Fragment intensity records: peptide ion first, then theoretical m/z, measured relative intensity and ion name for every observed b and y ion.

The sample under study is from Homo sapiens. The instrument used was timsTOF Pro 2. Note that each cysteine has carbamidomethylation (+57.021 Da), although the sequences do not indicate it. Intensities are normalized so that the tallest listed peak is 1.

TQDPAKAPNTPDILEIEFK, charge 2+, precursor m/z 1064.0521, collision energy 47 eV
1415.74 0.489 y12
891.52 0.767 y7
665.35 1.000 y5
536.31 0.161 y4
423.22 0.671 y3

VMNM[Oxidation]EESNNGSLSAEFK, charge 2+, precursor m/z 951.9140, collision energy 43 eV
1411.63 0.164 y13
1282.59 0.671 y12
1153.55 0.568 y11
1066.52 0.891 y10
952.47 0.692 y9
951.35 1.000 b8
781.41 0.863 y7
621.24 0.925 b5
581.29 0.596 y5
494.26 0.870 y4
492.19 0.685 b4

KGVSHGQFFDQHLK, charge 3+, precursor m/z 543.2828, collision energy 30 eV
1231.59 0.371 b11
1119.56 0.259 y9
988.50 0.151 b9
934.48 0.341 y7
841.43 0.203 b8
787.41 0.203 y6
750.37 0.526 y13^2+
741.37 0.259 b13^2+
640.34 0.599 y5
628.81 1.000 y10^2+
566.30 0.284 b6
552.27 0.470 b10^2+
525.31 0.979 y4
467.74 0.530 y7^2+

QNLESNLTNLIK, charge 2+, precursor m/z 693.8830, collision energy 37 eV
1144.66 0.286 y10
1031.57 0.883 y9
902.53 1.000 y8
815.50 0.602 y7
701.46 0.653 y6
588.37 0.286 y5
356.19 0.444 b3

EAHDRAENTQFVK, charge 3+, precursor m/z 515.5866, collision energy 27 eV
865.44 0.298 y7
809.35 0.220 b7
736.40 0.757 y6
699.82 1.000 b12^2+
650.29 0.578 b11^2+
576.76 0.523 b10^2+

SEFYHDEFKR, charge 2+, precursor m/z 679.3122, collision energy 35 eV
1141.54 0.732 y8
994.47 0.826 y7
831.41 0.884 y6
779.30 1.000 b6
694.35 0.964 y5
579.32 0.964 y4

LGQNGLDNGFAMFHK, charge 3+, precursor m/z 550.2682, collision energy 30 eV
1236.58 0.458 y11
1066.48 0.703 y9
951.45 0.277 y8
869.41 0.542 b9
837.41 0.755 y7
780.39 0.929 y6
768.36 0.897 y14^2+
698.35 0.768 b7
675.82 0.709 y12^2+
633.32 0.684 y5
618.80 0.542 y11^2+
562.28 0.858 y4
533.74 0.890 y9^2+
317.16 0.581 y5^2+
299.17 1.000 b3

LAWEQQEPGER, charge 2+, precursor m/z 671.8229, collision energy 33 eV
1158.52 0.425 y9
972.44 0.823 y8
885.41 0.327 b7
843.40 0.412 y7
756.37 0.451 b6
715.34 0.456 y6
628.31 0.708 b5
587.28 0.412 y5
500.25 0.283 b4
458.24 1.000 y4
371.21 0.341 b3

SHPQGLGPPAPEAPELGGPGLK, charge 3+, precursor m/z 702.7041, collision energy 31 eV
1239.61 0.088 b13
1168.57 0.268 b12
1164.63 0.308 y12
942.48 1.000 b10
938.53 0.579 y10
867.49 0.387 y9
828.95 0.393 y18^2+
715.39 0.393 y15^2+
677.34 0.281 b7
668.84 0.223 b14^2+
620.32 0.342 b6
620.31 0.601 b13^2+
584.79 0.479 b12^2+
582.82 0.927 y12^2+
471.74 0.506 b10^2+
436.22 0.494 b9^2+
434.25 0.439 y9^2+
414.27 0.271 y4
225.10 0.415 b2

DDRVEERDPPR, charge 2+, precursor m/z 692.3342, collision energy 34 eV
1015.44 0.804 b8
900.42 0.608 b7
744.32 0.453 b6
615.27 0.831 b5
369.22 1.000 y3

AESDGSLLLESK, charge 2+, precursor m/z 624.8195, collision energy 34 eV
1177.59 0.458 y11
1048.55 0.766 y10
961.52 0.303 y9
886.45 0.716 b9
846.49 0.731 y8
789.47 0.453 y7
702.44 0.766 y6
660.28 0.458 b7
589.36 0.512 y5
547.20 0.388 b6
476.27 1.000 y4
363.19 0.542 y3
234.14 0.716 y2
201.09 0.398 b2